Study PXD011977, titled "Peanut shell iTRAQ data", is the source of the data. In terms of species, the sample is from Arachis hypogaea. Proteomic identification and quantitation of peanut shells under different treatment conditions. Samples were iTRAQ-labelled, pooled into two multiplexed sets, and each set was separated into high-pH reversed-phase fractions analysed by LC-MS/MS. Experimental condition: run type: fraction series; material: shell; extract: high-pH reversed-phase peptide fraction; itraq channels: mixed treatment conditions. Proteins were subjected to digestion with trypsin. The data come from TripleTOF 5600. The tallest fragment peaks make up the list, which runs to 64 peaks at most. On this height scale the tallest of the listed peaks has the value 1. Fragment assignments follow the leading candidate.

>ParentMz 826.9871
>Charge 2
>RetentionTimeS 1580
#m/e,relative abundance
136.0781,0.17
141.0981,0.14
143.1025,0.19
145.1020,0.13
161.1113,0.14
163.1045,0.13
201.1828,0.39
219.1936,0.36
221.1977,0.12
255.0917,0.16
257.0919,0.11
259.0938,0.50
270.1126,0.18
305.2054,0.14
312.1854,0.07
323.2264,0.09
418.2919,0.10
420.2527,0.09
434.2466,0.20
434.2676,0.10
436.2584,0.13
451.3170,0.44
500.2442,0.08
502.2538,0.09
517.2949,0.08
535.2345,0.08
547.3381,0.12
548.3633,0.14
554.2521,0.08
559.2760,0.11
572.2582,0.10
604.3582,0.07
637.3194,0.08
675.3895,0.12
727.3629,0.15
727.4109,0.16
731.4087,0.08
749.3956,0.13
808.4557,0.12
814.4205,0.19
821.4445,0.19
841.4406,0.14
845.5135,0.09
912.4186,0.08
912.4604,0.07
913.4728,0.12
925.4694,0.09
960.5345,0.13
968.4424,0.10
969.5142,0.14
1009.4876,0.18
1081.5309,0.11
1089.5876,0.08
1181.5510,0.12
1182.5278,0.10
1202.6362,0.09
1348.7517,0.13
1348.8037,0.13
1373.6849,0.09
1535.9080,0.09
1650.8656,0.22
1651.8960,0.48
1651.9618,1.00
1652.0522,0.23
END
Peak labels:
mz,ion
451.3170,y_1
434.2466,b_1
960.5345,b_7
675.3895,b_4
808.4557,y_4
547.3381,b_2
845.5135,b_6
1202.6362,b_9
1089.5876,b_8
604.3582,b_3
Matches:
1. (itraq8)-EIGAAVDELK(itraq8), probability 0.90
Modified residues: an iTRAQ 8-plex tag on the N-terminus and an iTRAQ 8-plex tag on K10
Elemental formula: C59[13C]14H125N17[15N]2O23
Precursor mass error: -0.6 ppm
Backbone bonds with an ion: 8 of 9
Stretches of unproven order: A5-V6